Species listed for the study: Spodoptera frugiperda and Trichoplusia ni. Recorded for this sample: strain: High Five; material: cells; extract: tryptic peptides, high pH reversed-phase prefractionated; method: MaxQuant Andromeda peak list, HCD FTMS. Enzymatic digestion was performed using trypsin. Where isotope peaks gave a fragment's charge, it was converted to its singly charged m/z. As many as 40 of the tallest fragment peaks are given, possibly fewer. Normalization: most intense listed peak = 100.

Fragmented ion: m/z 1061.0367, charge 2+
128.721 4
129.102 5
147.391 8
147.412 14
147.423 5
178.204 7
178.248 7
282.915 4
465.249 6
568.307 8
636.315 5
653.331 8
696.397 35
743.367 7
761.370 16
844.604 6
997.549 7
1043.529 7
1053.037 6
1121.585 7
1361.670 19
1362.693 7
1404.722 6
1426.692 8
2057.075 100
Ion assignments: 465.249 is y4; 653.331 is y6; 568.307 is b6; 696.397 is b7; 1121.585 is b11; 129.102 is y1-H2O; 1361.670 is y13-CH4SO
Interpretation: KGEGPVKPDNVSM[+15.9949]ITSGFNK [probable]
Mods: oxidation on M13 | Calculated monoisotopic mass: 2120.0572 Da | Mass error: +0.8 ppm | Share of listed intensity explained: 28% | Backbone bonds with an ion: 5 of 19 | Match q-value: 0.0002 | Organism: Trichoplusia ni | Precursor neutral mass: 2120.059 Da | Residues whose order the peaks leave open: K1-V6, P8-V11, S12-I14, T15-S16, G17-K20